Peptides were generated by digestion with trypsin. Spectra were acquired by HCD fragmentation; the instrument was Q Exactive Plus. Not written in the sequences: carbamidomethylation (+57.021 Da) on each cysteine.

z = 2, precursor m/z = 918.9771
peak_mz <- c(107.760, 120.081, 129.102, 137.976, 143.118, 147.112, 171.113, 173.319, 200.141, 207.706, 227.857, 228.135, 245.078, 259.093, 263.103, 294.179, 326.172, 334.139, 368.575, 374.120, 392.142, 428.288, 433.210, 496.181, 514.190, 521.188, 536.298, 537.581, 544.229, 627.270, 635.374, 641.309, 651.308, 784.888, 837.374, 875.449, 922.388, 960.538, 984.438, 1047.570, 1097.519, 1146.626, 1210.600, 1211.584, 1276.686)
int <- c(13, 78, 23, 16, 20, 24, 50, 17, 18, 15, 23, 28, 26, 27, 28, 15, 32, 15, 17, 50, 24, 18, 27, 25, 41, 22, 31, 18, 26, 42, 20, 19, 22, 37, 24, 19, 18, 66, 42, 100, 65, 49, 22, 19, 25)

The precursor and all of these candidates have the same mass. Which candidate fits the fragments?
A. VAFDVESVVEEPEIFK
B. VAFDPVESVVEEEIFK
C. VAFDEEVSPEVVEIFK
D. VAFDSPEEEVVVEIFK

C, namely VAFDEEVSPEVVEIFK. Number of matched b and y ions: 5 for A, 5 for B, 9 for C and 6 for D.

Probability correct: 0.90
Fragment assignments: y1 at 147.112; y2 at 294.179; y4 at 536.298; y5 at 635.374; y8 at 960.538; y9 at 1047.570; y10 at 1146.626; b2 at 171.113; b4 at 433.210; y1-H2O at 129.102; a2 at 143.118; internal PEV at 326.172; internal AFD at 334.139; internal DEE at 374.120; internal FDE at 392.142; internal FDEE at 521.188; F immonium at 120.081